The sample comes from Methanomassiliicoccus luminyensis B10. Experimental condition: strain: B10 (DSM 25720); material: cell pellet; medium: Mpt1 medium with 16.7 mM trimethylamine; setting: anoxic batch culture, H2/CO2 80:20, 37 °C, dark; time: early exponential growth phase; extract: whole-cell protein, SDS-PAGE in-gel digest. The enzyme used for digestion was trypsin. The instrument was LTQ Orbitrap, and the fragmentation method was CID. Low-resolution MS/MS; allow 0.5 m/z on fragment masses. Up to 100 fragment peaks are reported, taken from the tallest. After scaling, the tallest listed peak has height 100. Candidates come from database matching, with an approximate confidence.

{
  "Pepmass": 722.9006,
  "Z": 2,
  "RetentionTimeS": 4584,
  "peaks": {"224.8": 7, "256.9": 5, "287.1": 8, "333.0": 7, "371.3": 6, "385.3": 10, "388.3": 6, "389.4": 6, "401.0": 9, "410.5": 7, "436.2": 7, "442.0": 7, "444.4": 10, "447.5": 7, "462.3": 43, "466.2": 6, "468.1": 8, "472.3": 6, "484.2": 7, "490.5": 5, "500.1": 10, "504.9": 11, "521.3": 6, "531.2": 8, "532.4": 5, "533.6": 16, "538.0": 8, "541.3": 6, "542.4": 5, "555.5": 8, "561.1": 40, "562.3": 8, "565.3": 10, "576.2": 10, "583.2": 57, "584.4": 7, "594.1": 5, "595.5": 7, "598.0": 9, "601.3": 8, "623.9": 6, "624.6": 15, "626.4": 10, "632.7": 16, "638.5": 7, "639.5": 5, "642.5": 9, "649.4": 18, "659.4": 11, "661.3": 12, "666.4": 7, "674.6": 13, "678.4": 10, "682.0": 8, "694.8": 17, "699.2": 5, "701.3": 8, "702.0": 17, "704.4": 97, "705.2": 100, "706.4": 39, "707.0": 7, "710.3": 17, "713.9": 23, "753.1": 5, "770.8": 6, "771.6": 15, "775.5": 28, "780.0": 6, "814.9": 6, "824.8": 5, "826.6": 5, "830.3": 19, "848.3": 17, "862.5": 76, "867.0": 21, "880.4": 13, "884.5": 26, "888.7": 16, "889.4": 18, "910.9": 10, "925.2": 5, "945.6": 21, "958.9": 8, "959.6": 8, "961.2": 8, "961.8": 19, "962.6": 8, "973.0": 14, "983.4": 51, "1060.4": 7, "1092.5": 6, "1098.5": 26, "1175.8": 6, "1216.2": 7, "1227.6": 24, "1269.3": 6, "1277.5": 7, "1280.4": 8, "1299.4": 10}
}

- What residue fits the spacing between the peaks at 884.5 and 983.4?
  The gap equals 98.9 and corresponds to valine (V), which has a residue mass of 99.1.

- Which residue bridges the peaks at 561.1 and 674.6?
  Gap 113.5: leucine or isoleucine (L/I), residue mass 113.1.

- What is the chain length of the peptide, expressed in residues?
  The peptide has 14 residues.

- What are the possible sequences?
  1. GIVDVVSTLVDEAK [0.99]

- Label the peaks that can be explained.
  462.3 is y4, 561.1 is y5, 674.6 is y6, 775.5 is y7, 388.3 is y7++, 862.5 is y8, 385.3 is b4, 484.2 is b5, 583.2 is b6, 771.6 is b8, 884.5 is b9, 983.4 is b10, 1098.5 is b11, 1227.6 is b12, 466.2 is b5-H2O, 565.3 is b6-H2O, 555.5 is a6, 713.9 is p-H2O++, 584.4 is b6 isotope

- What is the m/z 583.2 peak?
  m/z 583.2: b6, the first 6 residues (GIVDVV), charge 1+.